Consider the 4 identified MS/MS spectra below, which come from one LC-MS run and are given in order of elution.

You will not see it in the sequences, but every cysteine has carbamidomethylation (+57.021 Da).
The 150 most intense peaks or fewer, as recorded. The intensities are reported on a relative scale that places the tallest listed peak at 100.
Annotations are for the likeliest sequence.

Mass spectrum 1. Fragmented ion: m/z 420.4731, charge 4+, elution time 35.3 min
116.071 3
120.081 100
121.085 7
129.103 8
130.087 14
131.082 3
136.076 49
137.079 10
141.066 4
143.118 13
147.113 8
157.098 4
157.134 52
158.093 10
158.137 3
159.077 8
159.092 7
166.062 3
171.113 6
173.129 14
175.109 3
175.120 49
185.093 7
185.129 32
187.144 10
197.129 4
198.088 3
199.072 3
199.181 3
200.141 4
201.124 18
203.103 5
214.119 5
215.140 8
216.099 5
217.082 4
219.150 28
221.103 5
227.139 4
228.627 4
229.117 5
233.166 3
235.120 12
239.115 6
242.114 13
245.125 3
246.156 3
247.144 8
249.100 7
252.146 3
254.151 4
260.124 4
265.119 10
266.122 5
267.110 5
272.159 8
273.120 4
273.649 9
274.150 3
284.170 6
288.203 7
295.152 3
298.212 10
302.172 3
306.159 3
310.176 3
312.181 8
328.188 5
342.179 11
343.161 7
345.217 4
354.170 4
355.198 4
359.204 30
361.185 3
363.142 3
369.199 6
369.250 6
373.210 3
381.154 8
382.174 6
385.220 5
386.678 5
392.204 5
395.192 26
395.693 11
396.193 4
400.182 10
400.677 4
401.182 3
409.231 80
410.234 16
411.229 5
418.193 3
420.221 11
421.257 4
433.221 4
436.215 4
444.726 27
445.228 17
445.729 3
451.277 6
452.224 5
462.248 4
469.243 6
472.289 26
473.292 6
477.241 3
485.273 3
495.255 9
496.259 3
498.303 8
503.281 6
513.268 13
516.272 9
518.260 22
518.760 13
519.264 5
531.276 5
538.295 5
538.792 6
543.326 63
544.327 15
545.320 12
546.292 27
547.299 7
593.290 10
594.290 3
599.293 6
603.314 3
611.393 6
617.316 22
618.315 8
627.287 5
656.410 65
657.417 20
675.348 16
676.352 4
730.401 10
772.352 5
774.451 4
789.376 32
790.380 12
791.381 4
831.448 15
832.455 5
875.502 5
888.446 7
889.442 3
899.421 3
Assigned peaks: F immonium (120.081) | F immonium iso1 (121.085) | y1-NH3 (158.093) | a2 (175.109) | y1 (175.120) | b2-H2O (185.093) | b2 (203.103) | b3-H2O (242.114) | int TGI-H2O (254.151) | b3 (260.124) | int TGI (272.159) | y4^2 (273.649) | y4^2 iso1 (274.150) | y2-NH3 (295.152) | y2 (312.181) | int VNE (343.161) | b4-H2O (355.198) | int FVN (361.185) | int NEH-H2O (363.142) | b4 (373.210) | int NEH (381.154) | y6-NH3^2 (386.678) | y3-NH3 (392.204) | y6^2 (395.192) | y6^2 iso1 (395.693) | y6^2 iso2 (396.193) | y3 (409.231) | y3 iso1 (410.234) | y7-NH3^2 (436.215) | y7^2 (444.726) | y7^2 iso1 (445.228) | y7^2 iso2 (445.729) | a6 (503.281) | b6-H2O (513.268) | y8^2 (518.260) | y8^2 iso1 (518.760) | y8^2 iso2 (519.264) | b6 (531.276) | y4 (546.292) | y4 iso1 (547.299) | y10^2 (603.314) | b13-H2O^2 (675.348) | y6-NH3 (772.352) | y6 (789.376) | y6 iso1 (790.380) | y6 iso2 (791.381) | y7 (888.446) | y7 iso1 (889.442)
Best candidate: TTGITGLFVNEHPHR
Assignment confidence: 0.99

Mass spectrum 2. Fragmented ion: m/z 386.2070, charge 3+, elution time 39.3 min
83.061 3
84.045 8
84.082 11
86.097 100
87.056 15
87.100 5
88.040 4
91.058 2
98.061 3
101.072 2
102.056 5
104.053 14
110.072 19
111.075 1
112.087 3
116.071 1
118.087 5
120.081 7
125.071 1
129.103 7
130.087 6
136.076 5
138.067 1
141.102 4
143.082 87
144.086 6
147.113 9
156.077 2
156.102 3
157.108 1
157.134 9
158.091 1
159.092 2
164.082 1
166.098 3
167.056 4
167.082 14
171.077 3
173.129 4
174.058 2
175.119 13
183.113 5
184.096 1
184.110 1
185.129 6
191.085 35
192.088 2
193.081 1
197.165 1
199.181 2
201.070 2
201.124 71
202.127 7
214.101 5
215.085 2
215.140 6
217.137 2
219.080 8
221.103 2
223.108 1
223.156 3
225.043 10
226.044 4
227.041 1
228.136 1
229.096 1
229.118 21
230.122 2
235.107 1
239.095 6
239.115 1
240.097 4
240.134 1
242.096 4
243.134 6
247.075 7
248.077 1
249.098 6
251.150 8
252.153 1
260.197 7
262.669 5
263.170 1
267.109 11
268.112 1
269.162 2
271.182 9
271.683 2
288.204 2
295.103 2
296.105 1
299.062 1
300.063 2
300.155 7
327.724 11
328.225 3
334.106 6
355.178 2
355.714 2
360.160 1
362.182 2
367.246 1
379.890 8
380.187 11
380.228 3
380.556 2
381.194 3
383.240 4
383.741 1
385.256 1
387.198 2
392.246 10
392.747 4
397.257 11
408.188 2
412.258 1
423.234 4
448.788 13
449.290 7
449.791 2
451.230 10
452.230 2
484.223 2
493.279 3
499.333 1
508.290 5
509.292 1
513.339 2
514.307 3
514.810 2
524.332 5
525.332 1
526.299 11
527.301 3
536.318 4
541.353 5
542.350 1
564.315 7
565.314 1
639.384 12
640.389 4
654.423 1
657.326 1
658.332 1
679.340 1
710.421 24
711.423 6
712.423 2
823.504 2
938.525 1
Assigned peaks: E-H2O immonium (84.045) | K-NH3 immonium (84.082) | L/I immonium (86.097) | L/I immonium iso1 (87.100) | D immonium (88.040) | E immonium (102.056) | M immonium (104.053) | H immonium (110.072) | H immonium iso1 (111.075) | y1-H2O (129.103) | y1-NH3 (130.087) | y1 (147.113) | a2 (191.085) | a2 iso1 (192.088) | b2-H2O (201.070) | b2 (219.080) | y2 (260.197) | int DLA (300.155) | b3 (334.106) | y6^2 (355.714) | int MDL (360.160) | y3 (397.257) | y7^2 (412.258) | int AIEH (451.230) | int AIEH iso1 (452.230) | int IEHL (493.279) | y4-H2O (508.290) | y4-H2O iso1 (509.292) | y4 (526.299) | y4 iso1 (527.301) | y5 (639.384) | y5 iso1 (640.389) | y6 (710.421) | y6 iso1 (711.423) | y6 iso2 (712.423) | y7 (823.504) | y8 (938.525)
Best candidate: SMDLAIEHLK
Assignment confidence: 0.99

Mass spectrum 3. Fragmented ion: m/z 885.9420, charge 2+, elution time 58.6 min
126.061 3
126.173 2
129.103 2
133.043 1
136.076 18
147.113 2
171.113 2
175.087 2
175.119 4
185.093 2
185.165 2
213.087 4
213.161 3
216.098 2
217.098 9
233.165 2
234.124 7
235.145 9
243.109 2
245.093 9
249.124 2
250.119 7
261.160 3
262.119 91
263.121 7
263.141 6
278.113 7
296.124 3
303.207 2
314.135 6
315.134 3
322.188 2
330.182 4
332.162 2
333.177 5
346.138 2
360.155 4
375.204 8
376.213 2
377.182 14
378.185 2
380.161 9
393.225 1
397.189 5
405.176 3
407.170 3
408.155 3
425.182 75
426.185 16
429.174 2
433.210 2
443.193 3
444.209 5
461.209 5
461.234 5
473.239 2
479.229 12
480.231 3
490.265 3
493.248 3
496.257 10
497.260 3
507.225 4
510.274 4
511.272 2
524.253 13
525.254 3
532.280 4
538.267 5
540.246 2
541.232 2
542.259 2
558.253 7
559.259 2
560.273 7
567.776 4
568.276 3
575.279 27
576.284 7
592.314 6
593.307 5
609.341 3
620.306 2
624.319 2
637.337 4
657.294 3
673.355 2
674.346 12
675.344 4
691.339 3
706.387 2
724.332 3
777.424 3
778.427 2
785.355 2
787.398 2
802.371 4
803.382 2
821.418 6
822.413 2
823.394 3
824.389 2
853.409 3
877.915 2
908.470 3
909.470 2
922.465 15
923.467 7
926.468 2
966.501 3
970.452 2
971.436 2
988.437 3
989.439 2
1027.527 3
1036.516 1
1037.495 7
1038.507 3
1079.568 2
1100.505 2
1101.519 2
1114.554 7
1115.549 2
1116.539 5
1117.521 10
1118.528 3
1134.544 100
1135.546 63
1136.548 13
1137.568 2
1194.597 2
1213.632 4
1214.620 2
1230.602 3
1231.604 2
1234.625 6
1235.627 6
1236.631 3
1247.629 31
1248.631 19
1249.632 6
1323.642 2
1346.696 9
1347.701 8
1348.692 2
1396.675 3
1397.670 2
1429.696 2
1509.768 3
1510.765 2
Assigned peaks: y1-H2O (129.103) | Y immonium (136.076) | y1 (147.113) | int PD-CO (185.093) | int VL-CO (185.165) | int PD (213.087) | int VL (213.161) | a2 (234.124) | int YV-CO (235.145) | int NQ (243.109) | b2-NH3 (245.093) | int TF (249.124) | int NY-CO (250.119) | b2 (262.119) | b2 iso1 (263.121) | int YV (263.141) | int NY (278.113) | int PDT-H2O (296.124) | int PDT (314.135) | y3 (333.177) | int NYV (377.182) | int NYV iso1 (378.185) | a3 (397.189) | b3-H2O (407.170) | b3-NH3 (408.155) | b3 (425.182) | b3 iso1 (426.185) | int NQGE (429.174) | y4-NH3 (444.209) | y4 (461.234) | int NYVL (490.265) | a4 (496.257) | a4 iso1 (497.260) | b4-NH3 (507.225) | b4 (524.253) | b4 iso1 (525.254) | y5-NH3 (558.253) | y5-NH3 iso1 (559.259) | int PDTFV (560.273) | y10^2 (567.776) | y10^2 iso1 (568.276) | y5 (575.279) | y5 iso1 (576.284) | a5 (609.341) | b5-NH3 (620.306) | y11^2 (624.319) | b5 (637.337) | y6 (674.346) | y6 iso1 (675.344) | y7 (821.418) | y8 (922.465) | y8 iso1 (923.467) | y9 (1037.495) | y9 iso1 (1038.507) | y10-H2O (1116.539) | y10-NH3 (1117.521) | y10-NH3 iso1 (1118.528) | y10 (1134.544) | y10 iso1 (1135.546) | y10 iso2 (1136.548) | y11-NH3 (1230.602) | y11-NH3 iso1 (1231.604) | y11 (1247.629) | y11 iso1 (1248.631) | y11 iso2 (1249.632) | y12 (1346.696) | y12 iso1 (1347.701) | y13 (1509.768) | y13 iso1 (1510.765)
Best candidate: FNYVLPDTFVNQGEK
Assignment confidence: 0.99

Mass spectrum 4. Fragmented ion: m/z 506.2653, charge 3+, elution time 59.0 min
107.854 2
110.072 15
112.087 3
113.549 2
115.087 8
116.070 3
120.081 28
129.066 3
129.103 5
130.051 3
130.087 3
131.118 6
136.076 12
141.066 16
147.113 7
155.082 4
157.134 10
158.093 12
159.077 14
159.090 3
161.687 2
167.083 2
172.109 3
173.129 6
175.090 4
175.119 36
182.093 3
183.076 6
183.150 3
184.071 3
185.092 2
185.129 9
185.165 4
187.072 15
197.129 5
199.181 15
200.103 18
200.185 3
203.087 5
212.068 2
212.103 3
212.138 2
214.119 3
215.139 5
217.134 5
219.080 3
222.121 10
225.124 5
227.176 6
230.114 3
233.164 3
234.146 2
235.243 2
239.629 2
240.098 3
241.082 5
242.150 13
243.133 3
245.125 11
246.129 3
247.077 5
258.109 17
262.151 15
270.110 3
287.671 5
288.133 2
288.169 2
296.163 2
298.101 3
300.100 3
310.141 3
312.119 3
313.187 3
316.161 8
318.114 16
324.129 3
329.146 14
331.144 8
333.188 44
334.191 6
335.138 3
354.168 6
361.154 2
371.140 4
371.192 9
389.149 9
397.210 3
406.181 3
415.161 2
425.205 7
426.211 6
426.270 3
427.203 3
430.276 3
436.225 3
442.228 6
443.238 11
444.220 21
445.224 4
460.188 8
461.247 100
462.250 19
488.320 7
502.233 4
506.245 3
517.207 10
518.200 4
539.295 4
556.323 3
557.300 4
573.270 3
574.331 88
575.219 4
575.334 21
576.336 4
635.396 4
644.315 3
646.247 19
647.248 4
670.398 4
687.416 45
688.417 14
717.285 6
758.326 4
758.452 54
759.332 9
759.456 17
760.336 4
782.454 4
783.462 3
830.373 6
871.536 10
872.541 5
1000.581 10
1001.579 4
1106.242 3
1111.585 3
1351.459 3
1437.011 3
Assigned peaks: R-NH3 immonium (112.087) | int IA-CO (157.134) | y1-NH3 (158.093) | a2 (159.077) | int AQ-CO (172.109) | int MA-CO (175.090) | y1 (175.119) | int IA (185.129) | b2 (187.072) | int LL-CO (199.181) | int AQ (200.103) | int LL-CO iso1 (200.185) | int MA (203.087) | int EI-CO (215.139) | int DM-CO (219.080) | y4-H2O^2 (222.121) | int EI-H2O (225.124) | int LL (227.176) | int QE-CO (230.114) | int QE-H2O (240.098) | int LQ (242.150) | int EI (243.133) | y2-NH3 (245.125) | y2-NH3 iso1 (246.129) | int DM (247.077) | int QE (258.109) | y2 (262.151) | y5^2 (287.671) | b3-H2O (300.100) | int LQA (313.187) | y3-NH3 (316.161) | b3 (318.114) | int AQE (329.146) | int MAQ (331.144) | y3 (333.188) | y3 iso1 (334.191) | a4 (361.154) | b4-H2O (371.140) | int QEI (371.192) | b4 (389.149) | int ALLQ (426.270) | int AQEI (442.228) | y4-H2O (443.238) | y4-NH3 (444.220) | y4-NH3 iso1 (445.224) | int MAQE (460.188) | y4 (461.247) | y4 iso1 (462.250) | b5 (517.207) | y5-H2O (556.323) | y5-NH3 (557.300) | y5 (574.331) | y5 iso1 (575.334) | y5 iso2 (576.336) | b6 (646.247) | b6 iso1 (647.248) | y6 (687.416) | y6 iso1 (688.417) | y7 (758.452) | b7 (759.332) | y7 iso1 (759.456) | b7 iso1 (760.336) | b8 (830.373) | y8 (871.536) | y8 iso1 (872.541) | y9 (1000.581) | y9 iso1 (1001.579)
Best candidate: ADMAQEIALLQASR
Assignment confidence: 0.99

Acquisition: Cleaved with trypsin. Fragmentation technique: HCD.